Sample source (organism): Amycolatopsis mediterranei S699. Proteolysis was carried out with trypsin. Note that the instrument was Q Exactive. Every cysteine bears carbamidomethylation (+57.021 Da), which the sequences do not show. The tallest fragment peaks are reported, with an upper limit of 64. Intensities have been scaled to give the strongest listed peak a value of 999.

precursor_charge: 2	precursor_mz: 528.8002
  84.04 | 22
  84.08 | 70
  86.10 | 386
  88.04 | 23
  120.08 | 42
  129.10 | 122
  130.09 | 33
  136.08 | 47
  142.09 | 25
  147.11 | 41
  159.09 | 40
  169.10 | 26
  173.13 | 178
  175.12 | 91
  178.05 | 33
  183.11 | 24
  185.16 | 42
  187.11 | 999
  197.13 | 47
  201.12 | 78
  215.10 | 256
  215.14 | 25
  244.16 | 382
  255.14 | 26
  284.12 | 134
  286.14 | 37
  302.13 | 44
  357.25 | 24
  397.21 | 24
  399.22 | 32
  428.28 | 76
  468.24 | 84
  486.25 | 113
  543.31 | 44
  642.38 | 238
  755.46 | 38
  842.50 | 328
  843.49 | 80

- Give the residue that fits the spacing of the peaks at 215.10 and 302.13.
  A difference of 87.03 is observed; it matches serine (S), residue mass 87.03.

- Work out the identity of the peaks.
  y1 147.11, y2 244.16, y3 357.25, y4 428.28, y5 543.31, y6 642.38, y7 755.46, y8 842.50, b2 215.10, b3 302.13, y1-H2O 129.10, y1-NH3 130.09, b3-H2O 284.12, b4-H2O 397.21, a1 88.04, a2 187.11, internal SI-CO 173.13, internal SI-H2O 183.11, internal SI 201.12, internal VDA 286.14, internal IVDA 399.22, immonium K-NH3 84.08, immonium L/I 86.10

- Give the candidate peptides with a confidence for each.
  DVSIVDALPK
Confidence: high

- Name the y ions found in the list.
  y1, y2, y3, y4, y5, y6, y7 and y8.

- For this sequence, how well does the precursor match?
  The m/z calculates to 528.8004, so the error is -0.4 ppm.